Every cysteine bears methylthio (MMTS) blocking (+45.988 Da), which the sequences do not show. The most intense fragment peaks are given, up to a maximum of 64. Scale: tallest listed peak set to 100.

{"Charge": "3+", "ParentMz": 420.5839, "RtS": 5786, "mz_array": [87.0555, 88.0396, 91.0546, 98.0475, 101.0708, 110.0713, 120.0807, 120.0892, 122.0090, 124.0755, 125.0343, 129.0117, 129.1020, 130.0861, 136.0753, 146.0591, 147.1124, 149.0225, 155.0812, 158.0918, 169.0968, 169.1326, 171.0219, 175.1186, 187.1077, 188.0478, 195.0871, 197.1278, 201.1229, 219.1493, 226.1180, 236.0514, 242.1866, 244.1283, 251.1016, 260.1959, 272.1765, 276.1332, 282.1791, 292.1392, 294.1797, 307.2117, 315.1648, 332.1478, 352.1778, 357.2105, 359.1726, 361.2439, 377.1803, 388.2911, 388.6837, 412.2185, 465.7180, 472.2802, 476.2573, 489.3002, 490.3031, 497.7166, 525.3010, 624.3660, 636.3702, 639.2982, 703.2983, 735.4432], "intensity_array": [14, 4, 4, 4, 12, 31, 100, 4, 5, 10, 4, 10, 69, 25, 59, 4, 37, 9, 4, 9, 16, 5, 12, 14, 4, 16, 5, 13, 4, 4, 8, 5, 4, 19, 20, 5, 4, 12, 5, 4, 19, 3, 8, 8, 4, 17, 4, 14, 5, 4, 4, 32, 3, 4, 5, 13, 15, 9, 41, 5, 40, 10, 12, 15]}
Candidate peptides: {"KDPAIVFQTLK": 0.99}
Modified residues: none | Formula: C59H98N14O16 | Theoretical neutral mass: 1258.7285 Da
Peak identities:
- imm(D), 88.0396
- imm(Q), 101.0708
- imm(F), 120.0807
- y1-H2O+, 129.1020
- y1-NH3+, 130.0861
- y1+, 147.1124
- int(PA), 169.0968
- b2-H2O+, 226.1180
- y2-H2O+, 242.1866
- b2+, 244.1283
- y2+, 260.1959
- int(FQ), 276.1332
- int(PAI), 282.1791
- int(FQT-H2O), 359.1726
- y3+, 361.2439
- int(FQT), 377.1803
- b4+, 412.2185
- y4-NH3+, 472.2802
- y4+, 489.3002
- b5+, 525.3010
- b6+, 624.3660
- y5+, 636.3702
- y6+, 735.4432

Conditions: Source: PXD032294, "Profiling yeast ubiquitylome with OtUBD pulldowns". The biological source of the sample is Saccharomyces cerevisiae. Recorded for this sample: material: whole cell lysate, affinity pulldown eluate; medium: YPD; time: mid-exponential phase. Proteolysis: trypsin. Mass spectrometer: Q Exactive.